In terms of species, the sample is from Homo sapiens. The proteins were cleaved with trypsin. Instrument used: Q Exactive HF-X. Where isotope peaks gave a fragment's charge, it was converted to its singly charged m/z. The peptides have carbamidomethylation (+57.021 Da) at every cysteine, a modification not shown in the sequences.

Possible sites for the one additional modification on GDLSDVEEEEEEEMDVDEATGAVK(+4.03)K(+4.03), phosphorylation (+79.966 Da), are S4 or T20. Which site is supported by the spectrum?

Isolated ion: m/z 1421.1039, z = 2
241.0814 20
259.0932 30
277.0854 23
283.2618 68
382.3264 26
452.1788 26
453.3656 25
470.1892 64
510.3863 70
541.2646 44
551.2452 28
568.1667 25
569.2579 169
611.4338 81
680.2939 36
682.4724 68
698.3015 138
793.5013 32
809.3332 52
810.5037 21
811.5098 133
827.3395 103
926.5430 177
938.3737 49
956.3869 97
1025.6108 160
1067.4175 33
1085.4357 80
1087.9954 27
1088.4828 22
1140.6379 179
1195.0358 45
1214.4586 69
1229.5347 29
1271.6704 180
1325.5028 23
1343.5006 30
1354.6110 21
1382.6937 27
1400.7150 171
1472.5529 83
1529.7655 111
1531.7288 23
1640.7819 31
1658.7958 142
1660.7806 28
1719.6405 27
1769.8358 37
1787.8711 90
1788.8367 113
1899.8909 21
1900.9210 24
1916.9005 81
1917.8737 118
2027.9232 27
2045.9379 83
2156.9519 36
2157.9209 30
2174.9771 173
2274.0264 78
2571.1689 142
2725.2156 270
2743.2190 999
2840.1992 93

Take y9 at 926.5430, y11 at 1140.6379 and y12 at 1271.6704: this evidence fits S4 and not T20. The modification sits at S4, so the peptide is GDLS(+79.97)DVEEEEEEEMDVDEATGAVK(+4.03)K(+4.03).

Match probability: 0.99
Ion assignments: int. EE-H2O at 241.0814; int. EE at 259.0932; y2 at 283.2618; y3 at 382.3264; y4 at 453.3656; b5-H3PO4 at 470.1892; y5 at 510.3863; b5 at 568.1667; b6-H3PO4 at 569.2579; y6 at 611.4338; y7 at 682.4724; b7-H3PO4 at 698.3015; y8-H2O at 793.5013; y8 at 811.5098; b8-H3PO4 at 827.3395; y9 at 926.5430; b9-H3PO4 at 956.3869; y10 at 1025.6108; b10-H3PO4 at 1085.4357; y19^2 at 1087.9954; y11 at 1140.6379; y21^2 at 1195.0358; y12 at 1271.6704; y13 at 1400.7150; b13-H3PO4 at 1472.5529; y14 at 1529.7655; y15-H2O at 1640.7819; y15 at 1658.7958; y16-H2O at 1769.8358; y17 at 1916.9005; y18-H2O at 2027.9232; y18 at 2045.9379; y19-H2O at 2156.9519; y19 at 2174.9771; y20 at 2274.0264; y23-H3PO4 at 2571.1689